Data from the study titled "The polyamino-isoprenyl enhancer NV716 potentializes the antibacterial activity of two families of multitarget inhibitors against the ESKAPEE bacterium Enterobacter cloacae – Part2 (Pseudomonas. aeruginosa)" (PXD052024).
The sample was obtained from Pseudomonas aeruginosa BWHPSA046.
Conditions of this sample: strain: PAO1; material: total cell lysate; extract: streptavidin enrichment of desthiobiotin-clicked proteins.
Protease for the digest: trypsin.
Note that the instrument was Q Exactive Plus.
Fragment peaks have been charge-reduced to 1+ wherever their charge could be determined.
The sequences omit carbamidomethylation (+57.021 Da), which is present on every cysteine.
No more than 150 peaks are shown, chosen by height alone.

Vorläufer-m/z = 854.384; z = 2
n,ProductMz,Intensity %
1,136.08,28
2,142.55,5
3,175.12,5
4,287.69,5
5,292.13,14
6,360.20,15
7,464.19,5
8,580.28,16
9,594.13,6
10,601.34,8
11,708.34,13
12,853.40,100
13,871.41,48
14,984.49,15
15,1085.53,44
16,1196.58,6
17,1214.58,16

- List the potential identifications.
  {"SDYQETLYQGYGQR": "high, 99%"}

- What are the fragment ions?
  Imm-Y = 136.08; y1 = 175.12; YQ internal = 292.13; y3 = 360.20; y5 = 580.28; y6 = 708.34; y7 = 871.41; y8 = 984.49; y9 = 1085.53; y10 = 1214.58

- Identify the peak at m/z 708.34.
  m/z 708.34 corresponds to y6, i.e. the last 6 residues (QGYGQR), charge 1+.